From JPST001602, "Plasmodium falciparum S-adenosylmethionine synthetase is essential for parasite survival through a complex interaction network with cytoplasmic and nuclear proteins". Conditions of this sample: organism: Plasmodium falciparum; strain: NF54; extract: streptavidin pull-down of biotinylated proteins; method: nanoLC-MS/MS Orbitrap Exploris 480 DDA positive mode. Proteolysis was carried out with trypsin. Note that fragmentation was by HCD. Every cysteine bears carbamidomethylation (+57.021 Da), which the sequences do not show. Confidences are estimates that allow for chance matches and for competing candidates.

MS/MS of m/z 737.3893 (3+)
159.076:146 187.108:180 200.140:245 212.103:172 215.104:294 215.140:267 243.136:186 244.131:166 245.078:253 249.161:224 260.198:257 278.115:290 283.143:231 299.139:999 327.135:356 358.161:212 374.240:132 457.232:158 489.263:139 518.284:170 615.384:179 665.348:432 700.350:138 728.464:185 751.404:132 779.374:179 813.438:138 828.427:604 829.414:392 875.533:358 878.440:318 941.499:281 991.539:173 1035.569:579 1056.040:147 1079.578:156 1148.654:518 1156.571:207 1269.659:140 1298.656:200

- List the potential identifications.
  VDLEIDKVDELLYFEEIK
Estimated confidence: almost certain, 99%

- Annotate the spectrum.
    187.11 a2
  215.10 b2
  260.20 y2
  358.16 internal DLE
  457.23 b4
  518.28 y4
  665.35 y5
  813.44 b7
  828.43 y6
  941.50 y7
  1056.04 y17^2+
  1156.57 b10
  1269.66 b11
  1298.66 y10

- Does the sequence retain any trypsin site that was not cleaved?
  1 missed, following K7.

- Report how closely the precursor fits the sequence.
  The calculated m/z comes out at 737.3875, for an error of +2.5 ppm.